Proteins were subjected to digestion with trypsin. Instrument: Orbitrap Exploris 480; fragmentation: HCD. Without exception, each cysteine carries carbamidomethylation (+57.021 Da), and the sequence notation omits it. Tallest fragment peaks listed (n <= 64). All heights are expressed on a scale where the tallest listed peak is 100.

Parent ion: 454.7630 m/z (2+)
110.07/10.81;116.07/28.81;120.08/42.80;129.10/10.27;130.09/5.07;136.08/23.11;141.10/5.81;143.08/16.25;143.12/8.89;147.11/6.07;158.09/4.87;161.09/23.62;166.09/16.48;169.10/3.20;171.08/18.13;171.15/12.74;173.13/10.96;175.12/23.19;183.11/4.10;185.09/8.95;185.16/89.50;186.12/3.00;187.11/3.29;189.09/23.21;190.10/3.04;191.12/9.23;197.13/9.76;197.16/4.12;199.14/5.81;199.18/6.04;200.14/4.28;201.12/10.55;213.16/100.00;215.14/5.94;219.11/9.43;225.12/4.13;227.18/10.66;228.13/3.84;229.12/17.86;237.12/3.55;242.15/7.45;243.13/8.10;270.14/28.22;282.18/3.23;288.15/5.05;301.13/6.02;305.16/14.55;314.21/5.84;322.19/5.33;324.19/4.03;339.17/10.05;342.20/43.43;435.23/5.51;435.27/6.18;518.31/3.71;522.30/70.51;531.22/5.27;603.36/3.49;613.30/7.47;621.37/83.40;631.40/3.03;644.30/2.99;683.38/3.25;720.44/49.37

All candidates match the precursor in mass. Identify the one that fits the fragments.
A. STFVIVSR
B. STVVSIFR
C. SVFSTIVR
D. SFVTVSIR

B. For the b and y ions, the match counts are 3 for A, 8 for B, 2 for C and 1 for D.

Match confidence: 0.99
Peak identities:
- 120.08: imm F
- 158.09: y1-NH3
- 161.09: a2
- 169.10: internal VS-H2O
- 171.08: b2-H2O
- 171.15: internal VV-CO
- 173.13: internal TV-CO
- 175.12: y1
- 183.11: internal TV-H2O
- 187.11: internal VS
- 189.09: b2
- 199.14: internal VV
- 201.12: internal TV
- 270.14: b3-H2O
- 288.15: b3
- 305.16: y2-NH3
- 322.19: y2
- 435.27: y3
- 522.30: y4
- 603.36: y5-H2O
- 621.37: y5
- 720.44: y6